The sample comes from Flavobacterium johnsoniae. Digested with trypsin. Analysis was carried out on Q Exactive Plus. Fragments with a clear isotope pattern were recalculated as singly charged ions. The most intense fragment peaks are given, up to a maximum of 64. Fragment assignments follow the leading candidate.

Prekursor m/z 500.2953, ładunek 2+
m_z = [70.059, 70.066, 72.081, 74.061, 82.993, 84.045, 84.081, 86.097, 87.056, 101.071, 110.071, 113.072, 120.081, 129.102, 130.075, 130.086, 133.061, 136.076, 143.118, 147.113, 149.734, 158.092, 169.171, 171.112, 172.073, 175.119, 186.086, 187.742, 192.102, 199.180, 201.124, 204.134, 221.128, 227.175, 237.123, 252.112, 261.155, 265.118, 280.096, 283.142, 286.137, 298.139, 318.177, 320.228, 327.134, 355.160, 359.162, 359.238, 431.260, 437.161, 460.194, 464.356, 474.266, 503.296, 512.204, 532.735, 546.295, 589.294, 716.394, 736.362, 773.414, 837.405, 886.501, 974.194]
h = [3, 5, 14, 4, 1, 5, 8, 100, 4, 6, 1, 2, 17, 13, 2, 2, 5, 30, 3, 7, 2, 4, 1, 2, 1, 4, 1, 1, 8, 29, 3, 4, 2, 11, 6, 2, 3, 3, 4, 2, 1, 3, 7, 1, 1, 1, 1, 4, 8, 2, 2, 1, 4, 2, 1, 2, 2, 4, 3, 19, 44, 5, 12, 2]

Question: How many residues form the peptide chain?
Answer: Residues: 10.

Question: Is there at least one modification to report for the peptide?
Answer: No, none.

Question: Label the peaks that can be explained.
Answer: 147.11 -> y1, 261.16 -> y2, 318.18 -> y3, 431.26 -> y4, 716.39 -> y7, 773.41 -> y8, 886.50 -> y9, 227.18 -> b2, 129.10 -> y1-H2O, 130.09 -> y1-NH3, 199.18 -> a2, 143.12 -> LG-CO internal, 171.11 -> LG internal, 172.07 -> GN internal, 286.14 -> GID internal, 84.08 -> K-NH3 immonium, 86.10 -> L/I immonium, 87.06 -> N immonium

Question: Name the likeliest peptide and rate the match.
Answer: ILGGIDLGNK
Conf.: 99%

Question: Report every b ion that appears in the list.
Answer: b2.